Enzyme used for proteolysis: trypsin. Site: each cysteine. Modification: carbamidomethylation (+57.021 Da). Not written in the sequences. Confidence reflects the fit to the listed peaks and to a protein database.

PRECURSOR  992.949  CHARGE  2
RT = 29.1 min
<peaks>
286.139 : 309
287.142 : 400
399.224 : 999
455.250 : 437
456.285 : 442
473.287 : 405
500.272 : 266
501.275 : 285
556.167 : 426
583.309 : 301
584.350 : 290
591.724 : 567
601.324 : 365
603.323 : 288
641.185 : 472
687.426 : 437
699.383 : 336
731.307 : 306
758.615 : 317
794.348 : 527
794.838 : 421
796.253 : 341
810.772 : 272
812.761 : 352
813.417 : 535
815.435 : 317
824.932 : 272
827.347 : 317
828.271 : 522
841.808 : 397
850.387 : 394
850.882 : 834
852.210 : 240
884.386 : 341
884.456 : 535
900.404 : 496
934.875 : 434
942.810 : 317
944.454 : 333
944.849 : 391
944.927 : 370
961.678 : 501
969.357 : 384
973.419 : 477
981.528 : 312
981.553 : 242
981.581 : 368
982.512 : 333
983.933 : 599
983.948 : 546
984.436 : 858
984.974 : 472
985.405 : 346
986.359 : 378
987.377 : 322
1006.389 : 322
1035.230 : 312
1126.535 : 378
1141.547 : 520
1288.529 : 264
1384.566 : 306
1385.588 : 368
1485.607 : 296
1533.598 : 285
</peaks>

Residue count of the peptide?
Residues: 17.

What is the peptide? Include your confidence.
GEVITTY[Phospho]CPANNEPIAR 95% / GEVITT[Phospho]YCPANNEPIAR 5%

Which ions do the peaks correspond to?
b4 = 399.22; precursor-NH3²⁺ = 984.44; precursor-H2O²⁺ = 983.93; y7 = 813.42; y8 = 884.46; y10 = 1141.55; y4 = 456.29; y14²⁺ = 850.39; b8-H2O = 986.36; b6 = 601.32; y6 = 699.38; y9 = 981.53; b3 = 286.14; y11 = 1384.57; b6-H2O = 583.31; y12 = 1485.61; b5 = 500.27